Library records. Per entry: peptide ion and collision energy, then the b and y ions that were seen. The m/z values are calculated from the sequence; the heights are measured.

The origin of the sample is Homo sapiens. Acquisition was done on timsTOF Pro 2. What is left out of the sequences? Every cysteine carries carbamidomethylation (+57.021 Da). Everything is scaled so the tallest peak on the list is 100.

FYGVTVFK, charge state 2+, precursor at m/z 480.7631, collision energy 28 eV
m/z 294.181 | ab 52 | ann y2
m/z 311.139 | ab 41 | ann b2
m/z 368.160 | ab 54 | ann b3
m/z 393.250 | ab 22 | ann y3
m/z 467.229 | ab 41 | ann b4
m/z 494.297 | ab 29 | ann y4
m/z 568.277 | ab 44 | ann b5
m/z 593.366 | ab 5 | ann y5
m/z 650.387 | ab 72 | ann y6
m/z 667.345 | ab 56 | ann b6
m/z 813.451 | ab 100 | ann y7

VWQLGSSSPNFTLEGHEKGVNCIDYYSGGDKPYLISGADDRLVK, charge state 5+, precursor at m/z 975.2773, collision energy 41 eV
m/z 286.155 | ab 50 | ann b2
m/z 414.214 | ab 100 | ann b3
m/z 527.298 | ab 38 | ann b4
m/z 584.319 | ab 26 | ann b5
m/z 671.351 | ab 32 | ann b6
m/z 745.420 | ab 28 | ann y6
m/z 758.383 | ab 18 | ann b7
m/z 845.415 | ab 4 | ann b8
m/z 845.462 | ab 30 | ann y15^2
m/z 873.479 | ab 38 | ann y8
m/z 946.000 | ab 34 | ann y18^2
m/z 960.511 | ab 37 | ann y9
m/z 1109.063 | ab 35 | ann y20^2
m/z 1166.576 | ab 53 | ann y21^2

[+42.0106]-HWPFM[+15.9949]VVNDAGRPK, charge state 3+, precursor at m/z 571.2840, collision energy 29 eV
m/z 379.160 | ab 66 | ann b5^2
m/z 379.201 | ab 61 | ann y7^2
m/z 428.735 | ab 72 | ann y8^2
m/z 463.209 | ab 54 | ann b3
m/z 478.270 | ab 60 | ann y9^2
m/z 528.325 | ab 16 | ann y5
m/z 551.787 | ab 43 | ann y10^2
m/z 610.277 | ab 60 | ann b4
m/z 643.352 | ab 52 | ann y6
m/z 673.848 | ab 50 | ann y12^2
m/z 757.313 | ab 46 | ann b5
m/z 757.395 | ab 100 | ann y7
m/z 766.888 | ab 52 | ann y13^2
m/z 856.381 | ab 28 | ann b6
m/z 856.464 | ab 54 | ann y8
m/z 955.449 | ab 32 | ann b7
m/z 955.532 | ab 49 | ann y9
m/z 1184.519 | ab 63 | ann b9

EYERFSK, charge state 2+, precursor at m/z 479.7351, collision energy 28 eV
m/z 293.113 | ab 36 | ann b2
m/z 381.213 | ab 50 | ann y3
m/z 537.314 | ab 84 | ann y4
m/z 578.257 | ab 29 | ann b4
m/z 666.357 | ab 100 | ann y5
m/z 725.325 | ab 36 | ann b5
m/z 812.357 | ab 41 | ann b6
m/z 829.420 | ab 48 | ann y6

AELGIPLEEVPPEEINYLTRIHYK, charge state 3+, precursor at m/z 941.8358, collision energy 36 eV
m/z 280.663 | ab 1 | ann y4^2
m/z 371.193 | ab 21 | ann b4
m/z 447.235 | ab 14 | ann y3
m/z 484.277 | ab 100 | ann b5
m/z 581.329 | ab 16 | ann b6
m/z 694.413 | ab 6 | ann b7
m/z 817.468 | ab 7 | ann y6
m/z 823.456 | ab 7 | ann b8
m/z 886.970 | ab 10 | ann y14^2
m/z 930.552 | ab 6 | ann y7
m/z 936.504 | ab 14 | ann y15^2
m/z 952.499 | ab 19 | ann b9
m/z 1001.026 | ab 12 | ann y16^2
m/z 1051.567 | ab 6 | ann b10
m/z 1065.547 | ab 8 | ann y17^2
m/z 1122.089 | ab 11 | ann y18^2
m/z 1170.615 | ab 49 | ann y19^2
m/z 1255.668 | ab 6 | ann y21^2
m/z 1312.210 | ab 17 | ann y22^2
m/z 1339.197 | ab 8 | ann b23^2

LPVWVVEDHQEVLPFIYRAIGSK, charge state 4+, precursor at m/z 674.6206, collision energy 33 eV
m/z 291.166 | ab 64 | ann y3
m/z 310.213 | ab 29 | ann b3
m/z 496.292 | ab 40 | ann b4
m/z 527.806 | ab 57 | ann y9^2
m/z 538.282 | ab 90 | ann b9^2
m/z 576.332 | ab 100 | ann y10^2
m/z 632.874 | ab 40 | ann y11^2
m/z 694.429 | ab 44 | ann b6
m/z 746.930 | ab 55 | ann y13^2
m/z 772.909 | ab 58 | ann b13^2
m/z 794.452 | ab 26 | ann y7
m/z 821.435 | ab 54 | ann b14^2
m/z 823.471 | ab 61 | ann b7
m/z 907.536 | ab 28 | ann y8
m/z 938.498 | ab 36 | ann b8
m/z 1001.523 | ab 99 | ann y17^2
m/z 1033.043 | ab 22 | ann b17^2
m/z 1051.057 | ab 48 | ann y18^2
m/z 1054.604 | ab 73 | ann y9
m/z 1100.592 | ab 53 | ann y19^2
m/z 1151.657 | ab 28 | ann y10
m/z 1193.631 | ab 57 | ann y20^2
m/z 1264.741 | ab 30 | ann y11
m/z 1492.852 | ab 36 | ann y13

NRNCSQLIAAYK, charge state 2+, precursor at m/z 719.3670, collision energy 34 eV
m/z 310.176 | ab 79 | ann y2
m/z 452.250 | ab 45 | ann y4
m/z 545.225 | ab 34 | ann b4
m/z 565.334 | ab 43 | ann y5
m/z 632.257 | ab 100 | ann b5
m/z 760.315 | ab 39 | ann b6
m/z 873.400 | ab 45 | ann b7
m/z 986.484 | ab 37 | ann b8
m/z 1057.521 | ab 41 | ann b9
m/z 1128.558 | ab 54 | ann b10
m/z 1291.621 | ab 53 | ann b11

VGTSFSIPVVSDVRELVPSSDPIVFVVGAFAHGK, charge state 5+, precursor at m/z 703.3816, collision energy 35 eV
m/z 341.193 | ab 43 | ann y3
m/z 412.230 | ab 43 | ann y4
m/z 492.245 | ab 54 | ann b5
m/z 516.785 | ab 38 | ann y10^2
m/z 559.299 | ab 41 | ann y5
m/z 579.277 | ab 37 | ann b6
m/z 630.336 | ab 67 | ann y6
m/z 671.388 | ab 100 | ann y13^2
m/z 687.357 | ab 87 | ann y7
m/z 692.361 | ab 8 | ann b7
m/z 722.893 | ab 55 | ann b14^2
m/z 728.901 | ab 37 | ann y14^2
m/z 786.426 | ab 67 | ann y8
m/z 787.415 | ab 67 | ann b15^2
m/z 789.414 | ab 36 | ann b8
m/z 815.933 | ab 40 | ann y16^2
m/z 864.459 | ab 42 | ann y17^2
m/z 885.494 | ab 53 | ann y9
m/z 888.483 | ab 21 | ann b9
m/z 942.017 | ab 24 | ann b18^2
m/z 1032.562 | ab 62 | ann y10
m/z 1035.057 | ab 4 | ann y20^2
m/z 1131.631 | ab 18 | ann y11
m/z 1244.715 | ab 25 | ann y12
m/z 1263.671 | ab 16 | ann y24^2
m/z 1686.906 | ab 11 | ann b16

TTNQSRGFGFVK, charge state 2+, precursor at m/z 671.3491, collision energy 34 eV
m/z 246.181 | ab 83 | ann y2
m/z 597.340 | ab 67 | ann y5
m/z 688.337 | ab 68 | ann b6
m/z 745.359 | ab 70 | ann b7
m/z 810.462 | ab 72 | ann y7
m/z 897.494 | ab 73 | ann y8
m/z 949.449 | ab 58 | ann b9
m/z 1025.553 | ab 22 | ann y9
m/z 1096.517 | ab 100 | ann b10
m/z 1139.596 | ab 40 | ann y10
m/z 1195.585 | ab 71 | ann b11

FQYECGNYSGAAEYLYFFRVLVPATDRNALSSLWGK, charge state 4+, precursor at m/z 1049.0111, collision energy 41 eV
m/z 439.198 | ab 91 | ann b3
m/z 566.317 | ab 100 | ann y10^2
m/z 568.240 | ab 51 | ann b4
m/z 677.362 | ab 83 | ann y6
m/z 728.271 | ab 50 | ann b5
m/z 899.335 | ab 44 | ann b7
m/z 1062.399 | ab 31 | ann b8
m/z 1149.431 | ab 64 | ann b9

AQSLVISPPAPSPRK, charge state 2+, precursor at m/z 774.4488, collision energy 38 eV
m/z 400.219 | ab 100 | ann b4
m/z 400.267 | ab 59 | ann y3
m/z 499.287 | ab 65 | ann b5
m/z 612.372 | ab 69 | ann b6
m/z 699.404 | ab 53 | ann b7
m/z 849.494 | ab 38 | ann y8
m/z 936.526 | ab 25 | ann y9
m/z 1049.610 | ab 62 | ann y10
m/z 1148.679 | ab 42 | ann y11
m/z 1348.795 | ab 6 | ann y13

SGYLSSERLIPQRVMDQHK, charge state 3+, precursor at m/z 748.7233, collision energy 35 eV
m/z 308.124 | ab 92 | ann b3
m/z 412.230 | ab 100 | ann y3
m/z 521.267 | ab 4 | ann y8^2
m/z 553.796 | ab 37 | ann b10^2
m/z 569.793 | ab 41 | ann y9^2
m/z 666.351 | ab 30 | ann b12^2
m/z 724.315 | ab 29 | ann b7
m/z 744.402 | ab 38 | ann b13^2
m/z 757.366 | ab 39 | ann y6
m/z 760.928 | ab 57 | ann y12^2
m/z 793.936 | ab 57 | ann b14^2
m/z 868.965 | ab 57 | ann y14^2
m/z 880.416 | ab 29 | ann b8
m/z 912.481 | ab 50 | ann y15^2
m/z 913.467 | ab 56 | ann y7
m/z 916.970 | ab 55 | ann b16^2
m/z 969.023 | ab 58 | ann y16^2
m/z 980.999 | ab 69 | ann b17^2
m/z 993.500 | ab 19 | ann b9
m/z 1041.526 | ab 36 | ann y8
m/z 1049.529 | ab 49 | ann b18^2
m/z 1050.555 | ab 31 | ann y17^2
m/z 1079.065 | ab 39 | ann y18^2
m/z 1106.584 | ab 25 | ann b10
m/z 1138.579 | ab 41 | ann y9
m/z 1364.747 | ab 35 | ann y11